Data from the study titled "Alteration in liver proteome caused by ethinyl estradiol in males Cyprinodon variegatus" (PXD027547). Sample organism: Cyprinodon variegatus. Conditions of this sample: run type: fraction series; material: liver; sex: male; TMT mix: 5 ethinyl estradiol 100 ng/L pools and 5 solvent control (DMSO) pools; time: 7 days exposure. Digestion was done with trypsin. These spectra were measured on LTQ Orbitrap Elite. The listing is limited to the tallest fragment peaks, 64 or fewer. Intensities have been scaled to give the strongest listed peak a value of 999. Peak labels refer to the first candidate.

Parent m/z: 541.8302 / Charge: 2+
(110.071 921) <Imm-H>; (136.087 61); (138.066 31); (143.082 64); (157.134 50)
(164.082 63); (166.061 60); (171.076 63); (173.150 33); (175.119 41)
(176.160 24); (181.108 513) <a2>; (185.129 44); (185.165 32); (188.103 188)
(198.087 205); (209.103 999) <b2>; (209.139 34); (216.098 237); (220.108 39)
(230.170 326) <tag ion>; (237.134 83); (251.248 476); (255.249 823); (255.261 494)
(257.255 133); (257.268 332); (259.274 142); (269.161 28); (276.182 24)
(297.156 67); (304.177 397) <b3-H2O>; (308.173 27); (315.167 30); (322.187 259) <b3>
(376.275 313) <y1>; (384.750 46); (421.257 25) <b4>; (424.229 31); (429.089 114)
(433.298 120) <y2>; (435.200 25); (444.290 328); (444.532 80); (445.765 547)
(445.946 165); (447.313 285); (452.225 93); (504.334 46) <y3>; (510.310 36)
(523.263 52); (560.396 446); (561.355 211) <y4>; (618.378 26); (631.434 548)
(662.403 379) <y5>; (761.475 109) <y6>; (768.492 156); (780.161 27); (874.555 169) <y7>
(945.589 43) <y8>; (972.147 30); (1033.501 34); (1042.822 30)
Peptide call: HALVTGAGK(+229.16) 99%
Formula: C45[13C]4H84N13[15N]O13 | Calculated monoisotopic mass: 1081.6447 Da | Precursor error: +1.1 ppm | Share of listed intensity explained: 41% | Bonds covered: 8 of 8 | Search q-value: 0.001 | Source protein: Dicarbonyl/L-xylulose reductase (A0A3Q2CP59) | Protein's organism: Cyprinodon variegatus | Neutral mass: 1081.646 Da | Residues whose order the peaks leave open: none